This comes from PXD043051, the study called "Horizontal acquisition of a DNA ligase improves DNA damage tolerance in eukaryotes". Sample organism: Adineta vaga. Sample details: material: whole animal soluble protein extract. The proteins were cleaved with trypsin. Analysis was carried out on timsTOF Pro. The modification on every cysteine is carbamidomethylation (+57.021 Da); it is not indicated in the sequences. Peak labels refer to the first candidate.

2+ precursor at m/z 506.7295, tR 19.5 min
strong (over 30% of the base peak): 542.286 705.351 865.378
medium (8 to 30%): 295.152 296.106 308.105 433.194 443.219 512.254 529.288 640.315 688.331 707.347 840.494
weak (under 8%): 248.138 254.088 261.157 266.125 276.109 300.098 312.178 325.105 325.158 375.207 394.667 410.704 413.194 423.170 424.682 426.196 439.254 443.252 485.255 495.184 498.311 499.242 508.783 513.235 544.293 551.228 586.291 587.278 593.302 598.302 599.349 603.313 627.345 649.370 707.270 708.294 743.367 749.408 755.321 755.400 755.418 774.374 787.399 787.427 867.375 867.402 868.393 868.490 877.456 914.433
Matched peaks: 312.178 is y2, 443.219 is y3, 542.286 is y4, 705.351 is y5, 865.378 is y6, 433.194 is y6(2+), 308.105 is b2, 295.152 is y2-17, 426.196 is y3-17, 688.331 is y5-17, 424.682 is y6-17(2+), 423.170 is int(CYV)
Possible peptides: {"FCYVMHR": 0.99}
Molecular formula: C45H65N13O10S2
Monoisotopic mass: 1011.4419 Da
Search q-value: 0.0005
Neutral mass: 1011.444 Da
Stretches of unproven order: H6-R7